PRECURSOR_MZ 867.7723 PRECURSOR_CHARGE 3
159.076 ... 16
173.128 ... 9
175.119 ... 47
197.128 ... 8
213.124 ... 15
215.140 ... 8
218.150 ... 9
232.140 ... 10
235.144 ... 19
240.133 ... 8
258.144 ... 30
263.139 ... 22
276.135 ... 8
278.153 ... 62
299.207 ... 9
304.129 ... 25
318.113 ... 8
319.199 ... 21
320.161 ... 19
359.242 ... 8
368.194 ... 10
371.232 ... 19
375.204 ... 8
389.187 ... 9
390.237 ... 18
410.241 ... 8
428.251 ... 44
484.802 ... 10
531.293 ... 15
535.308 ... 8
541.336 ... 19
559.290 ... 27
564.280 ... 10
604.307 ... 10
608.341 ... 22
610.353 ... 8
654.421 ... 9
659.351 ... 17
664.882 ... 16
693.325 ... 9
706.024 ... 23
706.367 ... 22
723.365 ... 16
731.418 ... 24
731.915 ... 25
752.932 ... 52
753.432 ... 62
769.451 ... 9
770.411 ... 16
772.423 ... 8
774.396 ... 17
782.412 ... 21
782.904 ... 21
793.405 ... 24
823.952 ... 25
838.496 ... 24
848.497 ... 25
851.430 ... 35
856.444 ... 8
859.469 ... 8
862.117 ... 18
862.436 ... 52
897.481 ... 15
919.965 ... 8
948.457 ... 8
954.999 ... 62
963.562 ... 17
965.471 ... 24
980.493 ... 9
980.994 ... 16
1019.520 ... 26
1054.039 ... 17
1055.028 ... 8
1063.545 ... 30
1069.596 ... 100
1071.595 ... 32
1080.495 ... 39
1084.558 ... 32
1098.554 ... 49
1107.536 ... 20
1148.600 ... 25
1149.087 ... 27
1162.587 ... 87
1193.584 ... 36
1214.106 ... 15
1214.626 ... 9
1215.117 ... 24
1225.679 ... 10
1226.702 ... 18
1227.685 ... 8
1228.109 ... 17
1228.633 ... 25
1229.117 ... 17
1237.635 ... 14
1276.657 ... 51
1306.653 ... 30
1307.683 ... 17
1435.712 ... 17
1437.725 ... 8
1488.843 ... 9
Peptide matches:
#1 SAVLDRPVPQRLEGQFDESAQMK	99%
Chemical formula: C111H181N33O37S
Theoretical neutral mass: 2600.3017 Da
Precursor mass error: -2.5 ppm
Cleavages seen: 13 of 22
From protein: Metal-dependent carboxypeptidase (SPO2053, Q5LRS2)
Protein positions: 179-201
Residues the ladder does not order: S1-A2, D5-R6, P7-R11, L12-E13, G14-Q15, S19-A20
Peak identities: b(21)++ 1162.587, b(17)++ 954.999, y(2)+ 278.153, b(20)++ 1098.554, b(3)+ 258.144, b(18)++ 1019.520, b(15)++ 823.952, b(13)++ isotope 731.915, b(13)++ 731.418, y(19)-NH3++ 1107.536, b(4)+ 371.232, b(19)-H2O++ 1054.039, b(22)++ 1228.109, y(17)++ isotope 980.994, b(2)+ 159.076, b(16)++ 897.481, y(5)+ 564.280, y(17)++ 980.493, y(3)-NH3+ 389.187, y(6)+ 693.325, b(3)-H2O+ 240.133, b(11)++ 610.353
Apparently also in the isolation window: AVKELLDNGADFAATAK [z=2] - y(2)+ 218.150, b(3)+ 299.207, y(3)+ 319.199, y(4)+ 390.237, b(4)+ 428.251, b(5)+ 541.336, y(6)+ 608.341, b(6)+ 654.421, y(7)+ 723.365, y(9)+ 851.430, y(10)+ 965.471, y(11)+ 1080.495, y(12)+ 1193.584, y(14)+ 1435.712

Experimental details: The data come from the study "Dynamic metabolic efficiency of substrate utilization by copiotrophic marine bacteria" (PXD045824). Species listed for the study: Alteromonas macleodii and Ruegeria pomeroyi DSS-3. Sample conditions: strain: DSS-3; material: cells; medium: acetate. The proteins underwent trypsin digestion. Instrument used: Orbitrap Fusion.